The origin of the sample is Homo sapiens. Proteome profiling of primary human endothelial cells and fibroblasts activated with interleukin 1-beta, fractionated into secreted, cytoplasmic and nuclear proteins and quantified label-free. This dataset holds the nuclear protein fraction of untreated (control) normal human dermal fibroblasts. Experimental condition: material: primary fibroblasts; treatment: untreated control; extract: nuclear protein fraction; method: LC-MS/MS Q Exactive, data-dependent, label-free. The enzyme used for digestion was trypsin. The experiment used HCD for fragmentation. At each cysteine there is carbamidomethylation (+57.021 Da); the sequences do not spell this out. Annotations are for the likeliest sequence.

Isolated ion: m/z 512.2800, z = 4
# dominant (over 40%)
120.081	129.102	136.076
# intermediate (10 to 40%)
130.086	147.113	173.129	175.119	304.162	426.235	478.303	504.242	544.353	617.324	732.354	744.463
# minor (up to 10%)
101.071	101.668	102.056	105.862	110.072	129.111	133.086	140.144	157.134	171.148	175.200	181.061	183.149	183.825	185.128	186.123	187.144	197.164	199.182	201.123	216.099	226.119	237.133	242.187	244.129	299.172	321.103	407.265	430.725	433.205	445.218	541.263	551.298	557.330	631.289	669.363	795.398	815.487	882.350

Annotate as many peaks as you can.
101.071: imm(Q)
102.056: imm(E)
136.076: imm(Y)
175.119: y1
181.061: b2-H2O
299.172: a3
304.162: y2
426.235: b4
430.725: y7²⁺
433.205: y3
504.242: y4
541.263: b5
551.298: y10²⁺
617.324: y5
669.363: b6
732.354: y6

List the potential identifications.
(-17.03)-QSKVDKLYAGLKDLAEER
Conf.: 0.99

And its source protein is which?
Spectrin beta chain, non-erythrocytic 1 (SPTBN1, Q01082), residues 1673 to 1690.